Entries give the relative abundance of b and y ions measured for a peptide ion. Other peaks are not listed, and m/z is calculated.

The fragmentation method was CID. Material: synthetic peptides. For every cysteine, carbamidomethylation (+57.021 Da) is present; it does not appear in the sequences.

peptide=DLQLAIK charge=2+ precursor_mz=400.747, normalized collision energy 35
(147.113, 10) <y1>;
(229.118, 34) <b2>;
(260.197, 10) <y2>;
(286.692, 2) <y5 2+>;
(331.234, 10) <y3>;
(343.234, 3) <y6 2+>;
(357.177, 9) <b3>;
(444.318, 31) <y4>;
(470.261, 5) <b4>;
(541.298, 11) <b5>;
(572.377, 100) <y5>;
(654.382, 21) <b6>;
(685.461, 1) <y6>

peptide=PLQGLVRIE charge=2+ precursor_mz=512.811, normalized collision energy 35
(148.060, 1) <y1>;
(211.144, 27) <b2>;
(261.145, 6) <y2>;
(339.203, 45) <b3>;
(343.713, 1) <y6 2+>;
(382.742, 23) <b7 2+>;
(396.224, 7) <b4>;
(407.743, 10) <y7 2+>;
(417.246, 28) <y3>;
(439.285, 36) <b8 2+>;
(464.285, 9) <y8 2+>;
(516.314, 1) <y4>;
(608.377, 9) <b6>;
(629.398, 11) <y5>;
(686.420, 97) <y6>;
(764.478, 11) <b7>;
(814.478, 100) <y7>;
(877.562, 4) <b8>;
(927.562, 9) <y8>

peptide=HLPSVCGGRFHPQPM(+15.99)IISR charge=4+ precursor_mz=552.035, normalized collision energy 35
(175.119, 1) <y1>;
(251.150, 16) <b2>;
(262.151, 1) <y2>;
(318.181, 1) <y5 2+>;
(322.164, 1) <b9 3+>;
(348.203, 1) <b3>;
(365.531, 2) <y9 3+>;
(366.707, 13) <y6 2+>;
(371.187, 2) <b10 3+>;
(375.235, 1) <y3>;
(376.181, 1) <b7 2+>;
(414.553, 1) <y10 3+>;
(416.873, 2) <b11 3+>;
(430.737, 1) <y7 2+>;
(435.235, 4) <b4>;
(466.587, 1) <y11 3+>;
(479.263, 28) <y8 2+>;
(482.743, 8) <b9 2+>;
(485.594, 3) <y12 3+>;
(488.319, 4) <y4>;
(491.910, 18) <b13 3+>;
(504.602, 2) <y13 3+>;
(524.261, 7) <b14 3+>;
(534.303, 22) <b5>;
(556.277, 1) <b10 2+>;
(557.945, 1) <y14 3+>;
(573.273, 2) <b15 3+>;
(610.968, 5) <b16 3+>;
(619.979, 2) <y16 3+>;
(621.327, 1) <y10 2+>;
(624.806, 23) <b11 2+>;
(635.354, 2) <y5>;
(652.329, 100) <y17 3+>;
(673.333, 1) <b12 2+>;
(677.673, 1) <b18 3+>;
(690.024, 7) <y18 3+>;
(694.334, 1) <b6>;
(727.888, 3) <y12 2+>;
(732.407, 19) <y6>;
(737.362, 15) <b13 2+>;
(751.356, 1) <b7>;
(756.399, 3) <y13 2+>;
(836.414, 1) <y14 2+>;
(859.406, 1) <b15 2+>;
(860.466, 2) <y7>;
(885.948, 1) <y15 2+>;
(929.464, 1) <y16 2+>;
(957.519, 1) <y8>;
(972.490, 1) <b17 2+>;
(977.991, 1) <y17 2+>;
(1034.533, 1) <y18 2+>;
(1094.578, 1) <y9>;
(1111.547, 1) <b10>

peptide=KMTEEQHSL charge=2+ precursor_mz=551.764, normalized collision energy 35
(219.134, 10) <y2>;
(260.143, 7) <b2>;
(307.151, 1) <y5 2+>;
(356.193, 11) <y3>;
(361.190, 3) <b3>;
(374.171, 1) <b6 2+>;
(422.196, 1) <y7 2+>;
(442.700, 48) <b7 2+>;
(484.251, 6) <y4>;
(486.216, 100) <b8 2+>;
(487.716, 4) <y8 2+>;
(490.233, 7) <b4>;
(613.294, 8) <y5>;
(619.276, 10) <b5>;
(742.337, 7) <y6>;
(747.334, 14) <b6>;
(843.384, 36) <y7>;
(884.393, 20) <b7>;
(971.425, 1) <b8>;
(974.425, 35) <y8>